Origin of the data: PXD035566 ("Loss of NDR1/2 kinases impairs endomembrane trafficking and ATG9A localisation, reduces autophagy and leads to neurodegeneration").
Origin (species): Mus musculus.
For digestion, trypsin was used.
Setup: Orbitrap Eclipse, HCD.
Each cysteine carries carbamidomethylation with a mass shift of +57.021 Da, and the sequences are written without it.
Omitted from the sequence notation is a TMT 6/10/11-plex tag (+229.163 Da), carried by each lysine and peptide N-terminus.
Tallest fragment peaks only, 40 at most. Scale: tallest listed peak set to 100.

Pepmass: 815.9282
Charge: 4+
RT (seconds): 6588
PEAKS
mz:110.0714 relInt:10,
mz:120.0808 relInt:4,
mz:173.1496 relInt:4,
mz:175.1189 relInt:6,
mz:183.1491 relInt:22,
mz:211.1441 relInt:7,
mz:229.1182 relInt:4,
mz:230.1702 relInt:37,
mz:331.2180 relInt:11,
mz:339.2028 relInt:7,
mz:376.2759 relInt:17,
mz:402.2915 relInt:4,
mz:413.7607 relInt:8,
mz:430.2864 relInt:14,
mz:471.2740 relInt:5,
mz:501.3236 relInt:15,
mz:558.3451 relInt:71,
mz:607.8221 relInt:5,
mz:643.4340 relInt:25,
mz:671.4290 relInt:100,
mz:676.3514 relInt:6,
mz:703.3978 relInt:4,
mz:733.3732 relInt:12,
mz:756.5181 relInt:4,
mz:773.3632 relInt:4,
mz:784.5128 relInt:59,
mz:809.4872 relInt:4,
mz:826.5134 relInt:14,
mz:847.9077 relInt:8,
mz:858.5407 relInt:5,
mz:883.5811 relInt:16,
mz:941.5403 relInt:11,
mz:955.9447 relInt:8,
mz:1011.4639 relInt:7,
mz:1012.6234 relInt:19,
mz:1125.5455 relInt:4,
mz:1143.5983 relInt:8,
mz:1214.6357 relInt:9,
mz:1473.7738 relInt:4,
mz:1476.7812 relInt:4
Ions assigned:
b5	671.4290
b4	558.3451
b6	784.5128
whole tag	230.1702
a5	643.4340
int(PI-CO)	183.1491
b8	1012.6234
y1	376.2759
b7	883.5811
b3	501.3236
y4	826.5134
b2	430.2864
y10 2+	733.3732
b1	331.2180
y5	941.5403
H immonium	110.0714
y8	1214.6357
y7	1143.5983
y15 2+	955.9447
y13 2+	847.9077
y4 2+	413.7607
y16-NH3 2+	1011.4639
int(PI)	211.1441
int(PIQ)	339.2028
y9 2+	676.3514
y8 2+	607.8221
y5 2+	471.2740
F immonium	120.0808
y4-NH3	809.4872
a6	756.5181
a2	402.2915
int(VE)	229.1182
Leading candidate: TVAGIIVEPIQSEGGDNHASDDFFRK (prob. 0.99)
Mods: only the fixed ones | Precursor error: -1.3 ppm | Explained intensity: 94% | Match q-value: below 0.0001 | Organism: Mus musculus | Measured neutral mass: 3259.684 Da | Order not shown by the fragments: P9-Q11, S12-E13, G14-D16, S20-D21, F23-R25